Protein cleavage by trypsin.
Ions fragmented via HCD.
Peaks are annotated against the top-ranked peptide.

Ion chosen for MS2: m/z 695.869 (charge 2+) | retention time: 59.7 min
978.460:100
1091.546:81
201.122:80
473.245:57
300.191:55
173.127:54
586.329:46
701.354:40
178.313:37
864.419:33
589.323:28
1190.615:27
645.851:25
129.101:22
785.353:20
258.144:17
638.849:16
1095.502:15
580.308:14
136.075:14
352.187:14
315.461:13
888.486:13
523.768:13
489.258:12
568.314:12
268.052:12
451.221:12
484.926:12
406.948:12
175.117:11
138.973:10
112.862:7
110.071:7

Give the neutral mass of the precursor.
From (m/z − 1.00728) × 2 we get 1389.723 Da.

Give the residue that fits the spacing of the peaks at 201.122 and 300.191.
The gap comes to 99.069. The residue that fits is valine (V), residue mass 99.068.

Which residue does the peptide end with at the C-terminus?
R = arginine.

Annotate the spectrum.
y1 (175.117), y4 (473.245), y5 (586.329), y6 (701.354), y7 (864.419), y8 (978.460), y9 (1091.546), y10 (1190.615), b2 (201.122), b3 (300.191), y5-H2O (568.314), a2 (173.127), imm Y (136.075)

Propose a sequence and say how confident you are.
SLVINYDLPSNR, probability 99%

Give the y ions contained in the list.
y1, y4, y5, y6, y7, y8, y9 and y10.

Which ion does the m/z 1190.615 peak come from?
m/z 1190.615 is assigned as y10, that is, the last 10 residues (VINYDLPSNR), charge 1+.

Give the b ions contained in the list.
b2 and b3.